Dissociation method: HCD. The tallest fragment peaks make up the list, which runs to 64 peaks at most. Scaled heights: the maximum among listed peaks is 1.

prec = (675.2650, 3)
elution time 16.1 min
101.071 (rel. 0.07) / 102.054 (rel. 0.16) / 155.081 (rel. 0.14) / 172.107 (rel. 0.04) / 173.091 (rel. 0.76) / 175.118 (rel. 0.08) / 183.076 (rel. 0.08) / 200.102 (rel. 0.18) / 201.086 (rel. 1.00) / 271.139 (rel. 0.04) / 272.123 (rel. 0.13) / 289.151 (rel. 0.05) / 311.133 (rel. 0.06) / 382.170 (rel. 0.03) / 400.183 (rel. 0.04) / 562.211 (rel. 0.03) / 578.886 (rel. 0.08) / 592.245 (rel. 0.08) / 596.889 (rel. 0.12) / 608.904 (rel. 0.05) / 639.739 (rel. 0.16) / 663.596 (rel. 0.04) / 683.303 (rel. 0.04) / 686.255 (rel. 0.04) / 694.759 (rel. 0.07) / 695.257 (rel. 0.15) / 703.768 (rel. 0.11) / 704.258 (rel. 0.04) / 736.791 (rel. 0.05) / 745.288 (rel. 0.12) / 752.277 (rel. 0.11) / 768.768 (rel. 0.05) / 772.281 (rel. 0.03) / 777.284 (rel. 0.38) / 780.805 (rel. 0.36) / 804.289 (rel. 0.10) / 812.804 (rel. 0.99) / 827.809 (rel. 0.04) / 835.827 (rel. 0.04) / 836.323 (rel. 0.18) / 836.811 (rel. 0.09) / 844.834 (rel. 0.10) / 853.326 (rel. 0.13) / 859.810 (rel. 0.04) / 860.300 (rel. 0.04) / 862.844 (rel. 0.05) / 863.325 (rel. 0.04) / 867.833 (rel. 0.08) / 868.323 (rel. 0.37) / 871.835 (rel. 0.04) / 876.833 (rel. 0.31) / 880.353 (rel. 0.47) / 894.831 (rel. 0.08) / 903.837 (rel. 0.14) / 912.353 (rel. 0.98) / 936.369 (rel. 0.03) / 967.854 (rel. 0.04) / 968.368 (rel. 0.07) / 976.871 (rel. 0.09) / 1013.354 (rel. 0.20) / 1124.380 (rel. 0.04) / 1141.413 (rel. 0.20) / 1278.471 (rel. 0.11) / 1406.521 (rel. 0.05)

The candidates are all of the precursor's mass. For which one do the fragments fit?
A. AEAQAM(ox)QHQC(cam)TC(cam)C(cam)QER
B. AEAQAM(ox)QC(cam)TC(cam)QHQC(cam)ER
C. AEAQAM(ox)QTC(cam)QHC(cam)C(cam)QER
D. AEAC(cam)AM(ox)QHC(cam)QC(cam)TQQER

Option A. Matching b and y ions: 18 for A, 15 for B, 15 for C and 6 for D.

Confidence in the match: 0.99
Matched peaks:
175.118: y1+
592.245: y4+
752.277: y5+
853.326: y6+
1013.354: y7+
1141.413: y8+
1278.471: y9+
639.739: y9++
1406.521: y10+
703.768: y10++
777.284: y11++
812.804: y12++
876.833: y13++
912.353: y14++
976.871: y15++
201.086: b2+
272.123: b3+
400.183: b4+
1124.380: y8-NH3+
694.759: y10-H2O++
695.257: y10-NH3++
745.288: y11-CH4SO++
768.768: y11-NH3++
780.805: y12-CH4SO++
804.289: y12-NH3++
844.834: y13-CH4SO++
867.833: y13-H2O++
868.323: y13-NH3++
880.353: y14-CH4SO++
903.837: y14-NH3++
968.368: y15-NH3++
183.076: b2-H2O+
382.170: b4-H2O+
173.091: a2+
172.107: internal AQ-CO
200.102: internal AQ
271.139: internal AQA
101.071: imm. Q
102.054: imm. E